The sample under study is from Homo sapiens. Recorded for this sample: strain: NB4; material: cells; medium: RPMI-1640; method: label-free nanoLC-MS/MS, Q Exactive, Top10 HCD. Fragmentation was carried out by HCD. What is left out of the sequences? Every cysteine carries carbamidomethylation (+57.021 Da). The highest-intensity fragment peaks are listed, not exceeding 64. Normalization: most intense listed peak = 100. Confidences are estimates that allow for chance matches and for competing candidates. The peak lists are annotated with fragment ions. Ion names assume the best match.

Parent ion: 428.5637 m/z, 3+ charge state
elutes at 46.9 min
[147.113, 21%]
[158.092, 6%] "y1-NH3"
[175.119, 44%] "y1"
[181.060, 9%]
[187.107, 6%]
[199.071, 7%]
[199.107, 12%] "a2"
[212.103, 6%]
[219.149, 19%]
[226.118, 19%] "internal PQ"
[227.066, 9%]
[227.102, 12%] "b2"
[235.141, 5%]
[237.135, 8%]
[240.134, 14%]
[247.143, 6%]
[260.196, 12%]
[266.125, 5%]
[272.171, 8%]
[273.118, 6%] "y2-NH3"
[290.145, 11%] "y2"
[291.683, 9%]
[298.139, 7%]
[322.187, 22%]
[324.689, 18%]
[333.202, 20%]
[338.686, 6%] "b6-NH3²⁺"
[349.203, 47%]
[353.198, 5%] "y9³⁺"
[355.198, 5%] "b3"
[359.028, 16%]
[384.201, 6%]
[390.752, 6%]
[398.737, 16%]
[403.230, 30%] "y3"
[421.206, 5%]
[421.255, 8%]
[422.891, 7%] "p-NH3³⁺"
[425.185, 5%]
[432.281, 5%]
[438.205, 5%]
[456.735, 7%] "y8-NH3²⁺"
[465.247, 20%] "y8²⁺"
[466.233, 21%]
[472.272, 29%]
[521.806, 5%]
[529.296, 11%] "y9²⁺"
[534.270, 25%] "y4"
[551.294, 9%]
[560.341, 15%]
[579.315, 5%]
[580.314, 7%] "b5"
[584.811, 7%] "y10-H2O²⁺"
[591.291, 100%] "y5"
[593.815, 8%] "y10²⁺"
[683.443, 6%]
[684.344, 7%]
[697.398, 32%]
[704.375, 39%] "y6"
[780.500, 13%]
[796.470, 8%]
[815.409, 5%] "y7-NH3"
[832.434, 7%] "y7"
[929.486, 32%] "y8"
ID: PEKPQLGMIDR - very high, 99%
Modifications: none
Molecular formula: C55H94N16O17S
Theoretical neutral mass: 1282.6704 Da
Error: -0.8 ppm
Share of listed intensity explained: 48%
Bond coverage: 10 of 10
Protein: Poly [ADP-ribose] polymerase 1 (PARP1, P09874)
Position in protein: 146-156
Measured neutral mass: 1282.669 Da
Residues the ladder does not order: none
Likely interfering peptide: EDVFVHQTAIK/3 at m/z 429.56, with 147.113 -> y1 | 260.196 -> y2 | 432.281 -> y4 | 560.341 -> y5 | 697.398 -> y6 | 796.470 -> y7